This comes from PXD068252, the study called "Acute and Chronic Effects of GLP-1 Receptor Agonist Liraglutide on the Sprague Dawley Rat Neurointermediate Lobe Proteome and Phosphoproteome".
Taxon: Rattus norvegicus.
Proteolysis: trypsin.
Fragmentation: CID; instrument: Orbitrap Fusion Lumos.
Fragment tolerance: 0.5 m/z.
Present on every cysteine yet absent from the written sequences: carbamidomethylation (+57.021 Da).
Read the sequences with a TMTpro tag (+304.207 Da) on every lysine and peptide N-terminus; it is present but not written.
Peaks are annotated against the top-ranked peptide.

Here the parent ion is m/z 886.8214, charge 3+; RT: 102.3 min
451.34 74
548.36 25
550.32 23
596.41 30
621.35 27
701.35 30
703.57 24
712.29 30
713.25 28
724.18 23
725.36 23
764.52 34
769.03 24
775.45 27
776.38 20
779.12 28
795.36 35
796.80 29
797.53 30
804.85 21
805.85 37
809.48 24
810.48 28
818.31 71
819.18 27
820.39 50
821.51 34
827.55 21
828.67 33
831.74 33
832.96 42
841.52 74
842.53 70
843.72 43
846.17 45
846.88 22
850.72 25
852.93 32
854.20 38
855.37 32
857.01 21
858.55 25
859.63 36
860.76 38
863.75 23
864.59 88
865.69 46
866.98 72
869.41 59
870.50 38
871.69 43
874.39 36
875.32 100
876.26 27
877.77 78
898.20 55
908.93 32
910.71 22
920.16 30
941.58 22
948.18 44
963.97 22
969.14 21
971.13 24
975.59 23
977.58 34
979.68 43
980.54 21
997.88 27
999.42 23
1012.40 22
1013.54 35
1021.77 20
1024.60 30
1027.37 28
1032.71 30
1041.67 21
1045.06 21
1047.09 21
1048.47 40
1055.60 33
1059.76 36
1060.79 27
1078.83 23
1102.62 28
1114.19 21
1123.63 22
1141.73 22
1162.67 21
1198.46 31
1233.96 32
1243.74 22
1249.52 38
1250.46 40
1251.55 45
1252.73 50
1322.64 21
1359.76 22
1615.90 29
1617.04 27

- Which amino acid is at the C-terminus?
  Lysine (K).

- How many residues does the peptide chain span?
  Length: 19 residues.

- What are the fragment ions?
  864.59 -> y4 | 841.52 -> b14(2+) | 451.34 -> y1 | 898.20 -> b15(2+) | 865.69 -> y4 M+1 | 979.68 -> b16(2+) | 1048.47 -> y6 | 805.85 -> b13(2+) | 977.58 -> y5 | 701.35 -> y3 | 1102.62 -> b8 | 779.12 -> y11(2+) | 775.45 -> b5 | 548.36 -> b3 | 999.42 -> y15(2+) | 1359.76 -> b11 | 1162.67 -> y7

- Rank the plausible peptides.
  GADLNLVDSLGHNALYYSK
Est. probability: 99%